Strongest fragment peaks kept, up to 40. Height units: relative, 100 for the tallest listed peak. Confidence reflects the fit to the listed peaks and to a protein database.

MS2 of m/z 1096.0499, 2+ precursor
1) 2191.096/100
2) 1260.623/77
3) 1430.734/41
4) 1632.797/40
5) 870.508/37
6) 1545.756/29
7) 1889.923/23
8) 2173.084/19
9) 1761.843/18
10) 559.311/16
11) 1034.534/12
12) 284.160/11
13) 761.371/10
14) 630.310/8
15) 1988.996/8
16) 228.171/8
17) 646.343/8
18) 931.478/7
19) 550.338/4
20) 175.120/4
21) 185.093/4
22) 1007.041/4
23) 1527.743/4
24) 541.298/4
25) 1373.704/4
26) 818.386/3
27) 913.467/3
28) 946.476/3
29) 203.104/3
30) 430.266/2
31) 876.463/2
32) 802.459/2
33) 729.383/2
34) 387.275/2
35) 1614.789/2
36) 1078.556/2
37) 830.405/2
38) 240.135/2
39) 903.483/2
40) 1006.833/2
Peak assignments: 175.12 = y1 +R, 387.28 = y3 +IV, 550.34 = y4 +Y, 876.46 = y6 +YY, 1034.53 = y8 +GT, 1260.62 = y10 +PE, 1373.70 = y11 +L, 1430.73 = y12 +G, 1545.76 = y13 +N(deam), 1632.80 = y14 +S, 1761.84 = y15 +E, 1889.92 = y16 +K, 1989.00 = y17 +V, 203.10 = b2 +TT, 430.27 = b4 +VK, 559.31 = b5 +E, 646.34 = b6 +S, 761.37 = b7 +N(deam), 818.39 = b8 +G, 931.48 = b9 +L, 1527.74 = y13-H2O, 1614.79 = y14-H2O, 185.09 = b2-H2O, 284.16 = b3-H2O, 541.30 = b5-H2O, 913.47 = b9-H2O, 903.48 = a9, 2191.10 = p, 228.17 = int VK
Best match: TTVKESN(deam)GLPEGTYYYIVR (99%)
Error: +0.4 ppm
Bonds covered: 13 of 18
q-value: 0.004
Observed mass: 2190.085 Da

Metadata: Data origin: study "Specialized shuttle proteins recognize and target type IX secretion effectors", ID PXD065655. The sample comes from Flavobacterium johnsoniae. Recorded for this sample: strain: CJ1827 (streptomycin-resistant derivative of ATCC 17061); material: cell lysate; medium: Casitone Yeast Extract (CYE); extract: anti-GFP co-immunoprecipitation after DSSO cross-linking. The proteins underwent trypsin digestion. Analysis was carried out on Q Exactive Plus. Peaks come from MaxQuant's processed lists, in which most multiply charged fragments are given as 1+.